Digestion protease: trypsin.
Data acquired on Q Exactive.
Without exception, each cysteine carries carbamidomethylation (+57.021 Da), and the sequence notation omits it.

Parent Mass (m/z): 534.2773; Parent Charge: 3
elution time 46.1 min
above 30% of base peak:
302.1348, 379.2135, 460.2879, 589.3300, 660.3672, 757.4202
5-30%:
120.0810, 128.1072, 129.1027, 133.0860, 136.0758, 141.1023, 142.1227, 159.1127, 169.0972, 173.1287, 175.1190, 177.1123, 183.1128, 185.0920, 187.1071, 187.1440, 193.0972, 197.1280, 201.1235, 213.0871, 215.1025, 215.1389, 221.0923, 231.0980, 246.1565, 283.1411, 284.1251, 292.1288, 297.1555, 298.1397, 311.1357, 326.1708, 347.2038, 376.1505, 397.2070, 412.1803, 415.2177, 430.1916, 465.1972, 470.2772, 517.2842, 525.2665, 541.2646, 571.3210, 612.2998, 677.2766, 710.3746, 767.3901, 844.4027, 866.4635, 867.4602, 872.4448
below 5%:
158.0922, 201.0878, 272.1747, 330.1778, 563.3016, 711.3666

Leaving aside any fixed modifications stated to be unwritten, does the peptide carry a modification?
Modifications to report: none.

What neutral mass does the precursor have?
Taking the proton mass 1.00728 off the m/z and then multiplying by 3 gives 1599.810 Da.

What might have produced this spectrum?
LTEAGASVDPAELTAR
Certainty: near certain

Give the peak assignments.
141.1023 PA-CO internal, 158.0922 y1-NH3+, 159.1127 SV-CO internal, 169.0972 PA internal, 175.1190 y1+, 185.0920 DP-CO internal, 187.1071 SV internal, 187.1440 a2+, 197.1280 b2-H2O+, 201.0878 EA internal, 213.0871 DP internal, 215.1025 VD internal, 215.1389 b2+, 231.0980 TE internal, 246.1565 y2+, 284.1251 DPA internal, 298.1397 PAE internal, 302.1348 TEA internal, 326.1708 b3-H2O+, 330.1778 y3-NH3+, 347.2038 y3+, 379.2135 y7++, 397.2070 b4-H2O+, 415.2177 b4+, 460.2879 y4+, 525.2665 b6-H2O+, 571.3210 y5-H2O+, 589.3300 y5+, 612.2998 b7-H2O+, 660.3672 y6+, 711.3666 b8-H2O+, 757.4202 y7+, 844.4027 b9+, 872.4448 y8+

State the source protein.
Long-chain-fatty-acid--CoA ligase FadD15 (fadD15, O53521), residues 159 to 174.

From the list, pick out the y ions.
y1, y2, y3, y4, y5, y6, y7 and y8.

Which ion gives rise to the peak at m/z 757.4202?
That peak, m/z 757.4202, is y7+: the last 7 residues (PAELTAR), charge 1+.

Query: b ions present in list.
b2, b4 and b9.